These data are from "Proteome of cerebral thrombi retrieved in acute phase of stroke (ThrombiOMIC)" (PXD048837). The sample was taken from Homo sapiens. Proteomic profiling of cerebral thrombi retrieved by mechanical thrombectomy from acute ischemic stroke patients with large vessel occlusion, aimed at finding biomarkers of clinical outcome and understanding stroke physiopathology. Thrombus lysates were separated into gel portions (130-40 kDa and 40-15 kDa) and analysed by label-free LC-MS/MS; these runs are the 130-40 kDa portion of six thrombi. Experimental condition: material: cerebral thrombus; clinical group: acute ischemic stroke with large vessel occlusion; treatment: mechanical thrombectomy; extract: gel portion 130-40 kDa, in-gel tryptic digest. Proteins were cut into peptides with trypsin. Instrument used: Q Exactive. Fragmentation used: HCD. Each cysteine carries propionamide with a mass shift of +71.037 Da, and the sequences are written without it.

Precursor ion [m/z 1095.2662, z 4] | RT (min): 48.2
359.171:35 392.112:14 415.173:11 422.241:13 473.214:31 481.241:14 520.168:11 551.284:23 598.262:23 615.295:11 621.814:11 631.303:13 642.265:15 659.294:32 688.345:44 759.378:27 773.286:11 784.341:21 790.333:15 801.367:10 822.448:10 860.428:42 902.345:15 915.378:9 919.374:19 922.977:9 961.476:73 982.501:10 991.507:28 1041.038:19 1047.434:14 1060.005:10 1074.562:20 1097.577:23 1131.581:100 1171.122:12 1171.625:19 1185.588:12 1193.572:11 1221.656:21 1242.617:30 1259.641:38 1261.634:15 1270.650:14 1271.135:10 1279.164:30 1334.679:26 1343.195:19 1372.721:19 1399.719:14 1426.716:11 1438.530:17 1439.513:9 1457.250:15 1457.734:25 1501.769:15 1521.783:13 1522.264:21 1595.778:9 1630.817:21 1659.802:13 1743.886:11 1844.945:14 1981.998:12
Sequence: AAPFNNWMEGAM(ox)EDLQDTFIVHTIEEIQGLTTAHEQFK, leaning / AAPFNNWM(ox)EGAMEDLQDTFIVHTIEEIQGLTTAHEQFK, doubtful
These differ only in where the modification sits.
Source protein: Alpha-actinin-1 (ACTN1, P12814)
Species: Homo sapiens
Fragment matches, assuming the first: 1131.581 -> y10, 961.476 -> y8, 688.345 -> y5, 860.428 -> y7, 1259.641 -> y11, 359.171 -> PFN internal, 659.294 -> PFNNW internal, 473.214 -> PFNN internal, 1279.164 -> y22^2, 1242.617 -> y11-NH3, 991.507 -> y17^2, 759.378 -> y6, 1334.679 -> y23-NH3^2, 1097.577 -> y19^2, 551.284 -> y4, 598.262 -> b6-NH3, 784.341 -> b7-NH3, 1221.656 -> y21^2, 1630.817 -> y14, 1074.562 -> y9, 1343.195 -> y23^2, 1171.625 -> y20^2 M+1, 1041.038 -> y18^2, 1372.721 -> y12, 1501.769 -> y13, 1457.250 -> y25^2, 790.333 -> PFNNWM internal, 1844.945 -> y16, 1399.719 -> y24^2, 1270.650 -> y22-NH3^2, 392.112 -> M(ox)ED internal, 481.241 -> y8^2, 1521.783 -> y26^2, 422.241 -> y3, 1171.122 -> y20^2, 1981.998 -> y17, 1743.886 -> y15, 621.814 -> y11-NH3^2, 415.173 -> NNW internal, 615.295 -> b6, 801.367 -> b7, 982.501 -> y17-H2O^2, 915.378 -> b8-NH3, 922.977 -> y16^2